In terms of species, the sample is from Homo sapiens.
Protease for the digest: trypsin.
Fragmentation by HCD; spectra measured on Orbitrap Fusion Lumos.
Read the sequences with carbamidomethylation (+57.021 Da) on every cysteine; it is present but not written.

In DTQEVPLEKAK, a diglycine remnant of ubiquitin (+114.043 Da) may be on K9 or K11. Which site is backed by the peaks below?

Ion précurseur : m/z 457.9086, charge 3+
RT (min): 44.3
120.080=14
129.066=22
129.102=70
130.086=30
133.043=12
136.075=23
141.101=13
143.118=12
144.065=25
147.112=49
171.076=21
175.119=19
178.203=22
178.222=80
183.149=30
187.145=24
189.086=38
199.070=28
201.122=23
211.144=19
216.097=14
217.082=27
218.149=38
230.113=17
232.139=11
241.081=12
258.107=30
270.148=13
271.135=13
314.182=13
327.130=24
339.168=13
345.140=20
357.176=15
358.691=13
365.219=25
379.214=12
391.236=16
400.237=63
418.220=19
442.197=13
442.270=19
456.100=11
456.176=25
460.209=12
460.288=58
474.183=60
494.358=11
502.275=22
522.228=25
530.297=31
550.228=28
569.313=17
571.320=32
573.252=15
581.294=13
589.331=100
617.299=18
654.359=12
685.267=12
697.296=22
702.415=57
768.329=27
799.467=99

Ion evidence (y1 at 147.112 and y2 at 218.149) fits K9, not K11. The site is K9, that is, DTQEVPLEK(gg)AK.

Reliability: 0.99
Peak identities: y4 = 589.331; y6 = 799.467; y1-H2O = 129.102; y6^2 = 400.237; b4 = 474.183; y3 = 460.288; y5 = 702.415; y1 = 147.112; y2 = 218.149; a2 = 189.086; y4-H2O = 571.320; internal-PL-CO = 183.149; internal-QE = 258.107; y1-NH3 = 130.086; b2-H2O = 199.070; b2 = 217.082; b4-H2O = 456.176; b3-H2O = 327.130; y2-NH3 = 201.122; b3 = 345.140; internal-PL = 211.144; internal-TQ = 230.113; y9-H2O^2 = 569.313; y6-H2O^2 = 391.236; b5 = 573.252; internal-QEV = 357.176; internal-K(gg)A = 314.182; internal-QEV-H2O = 339.168